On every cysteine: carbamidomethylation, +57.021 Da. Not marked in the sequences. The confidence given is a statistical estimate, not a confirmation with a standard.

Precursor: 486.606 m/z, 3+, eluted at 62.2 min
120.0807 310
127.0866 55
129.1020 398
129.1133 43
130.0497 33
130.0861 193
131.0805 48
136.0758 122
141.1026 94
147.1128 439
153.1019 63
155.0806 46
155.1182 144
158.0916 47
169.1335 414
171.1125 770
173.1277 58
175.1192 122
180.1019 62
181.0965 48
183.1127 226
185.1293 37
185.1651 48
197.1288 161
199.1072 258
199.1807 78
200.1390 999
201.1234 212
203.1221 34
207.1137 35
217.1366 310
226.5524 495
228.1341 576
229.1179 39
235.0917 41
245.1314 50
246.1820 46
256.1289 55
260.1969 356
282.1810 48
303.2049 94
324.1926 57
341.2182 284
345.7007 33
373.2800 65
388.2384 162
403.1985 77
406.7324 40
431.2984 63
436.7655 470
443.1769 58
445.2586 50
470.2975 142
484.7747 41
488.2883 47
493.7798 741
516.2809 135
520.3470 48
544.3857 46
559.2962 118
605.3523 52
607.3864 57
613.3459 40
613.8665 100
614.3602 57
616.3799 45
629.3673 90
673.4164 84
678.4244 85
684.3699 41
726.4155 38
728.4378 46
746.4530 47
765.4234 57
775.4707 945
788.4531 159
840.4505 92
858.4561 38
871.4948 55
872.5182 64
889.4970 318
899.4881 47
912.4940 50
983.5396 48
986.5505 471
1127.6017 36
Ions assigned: y1 147.1128, y2 246.1820, y3 303.2049, y4 431.2984, y5 544.3857, y6 673.4164, y7 788.4531, y8 889.4970, y8++ 445.2586, y9 986.5505, y9++ 493.7798, y10++ 559.2962, b2 228.1341, b3 341.2182, y1-H2O 129.1020, y1-NH3 130.0861, y8-H2O 871.4948, y9-H2O++ 484.7747, b3-NH3 324.1926, a2 200.1390, PTDE internal 443.1769
Likeliest peptide: NLLMPTDELKGVK (confidence 99%)
Modifications: none
Formula: C64H112N16O20S
Share of listed intensity explained: 39%
From protein: Peptidase (CBS1_05550, A0AAE6CE04)
Taxon: Fervidobacterium changbaicum
Probably mixed in: TPPASFLLK [z=2] - b2 199.1072, y2 260.1969, y3 373.2800, y4 520.3470, y7 775.4707, y8 872.5182

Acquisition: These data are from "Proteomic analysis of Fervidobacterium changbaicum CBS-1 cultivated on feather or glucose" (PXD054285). The biological material was derived from Fervidobacterium changbaicum. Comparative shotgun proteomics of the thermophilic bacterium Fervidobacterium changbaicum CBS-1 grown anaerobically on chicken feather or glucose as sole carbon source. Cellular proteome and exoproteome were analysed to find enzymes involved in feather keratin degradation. The sample: strain: CBS-1; genome: CP026721. Protease for the digest: trypsin. Source instrument: Orbitrap Exploris 480.